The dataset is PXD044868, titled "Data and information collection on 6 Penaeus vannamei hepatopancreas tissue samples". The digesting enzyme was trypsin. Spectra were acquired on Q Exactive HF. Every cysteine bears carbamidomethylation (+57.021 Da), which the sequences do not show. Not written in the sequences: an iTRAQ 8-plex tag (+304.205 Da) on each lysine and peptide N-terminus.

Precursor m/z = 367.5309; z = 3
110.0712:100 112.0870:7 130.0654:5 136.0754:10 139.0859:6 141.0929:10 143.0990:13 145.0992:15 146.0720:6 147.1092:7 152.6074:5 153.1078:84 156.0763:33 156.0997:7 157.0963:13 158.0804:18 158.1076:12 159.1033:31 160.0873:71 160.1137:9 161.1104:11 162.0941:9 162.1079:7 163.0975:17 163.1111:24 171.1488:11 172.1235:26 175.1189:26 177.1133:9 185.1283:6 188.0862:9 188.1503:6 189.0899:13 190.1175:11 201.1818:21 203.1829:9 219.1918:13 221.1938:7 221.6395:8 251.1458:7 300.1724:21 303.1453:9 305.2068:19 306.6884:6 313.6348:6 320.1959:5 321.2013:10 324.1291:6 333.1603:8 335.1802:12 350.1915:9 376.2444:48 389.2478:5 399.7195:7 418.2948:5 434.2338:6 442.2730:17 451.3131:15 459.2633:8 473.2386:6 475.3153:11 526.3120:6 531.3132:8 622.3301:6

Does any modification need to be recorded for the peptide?
No.

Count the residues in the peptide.
7 residues in total.

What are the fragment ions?
y1 = 156.08; y2 = 303.15; y5++ = 313.63; b1 = 376.24; b2 = 475.32; b3++ = 306.69; b5++ = 399.72; internal HAD = 324.13; H immonium = 110.07

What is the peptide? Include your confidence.
AVHADFH
Estimated probability: 0.90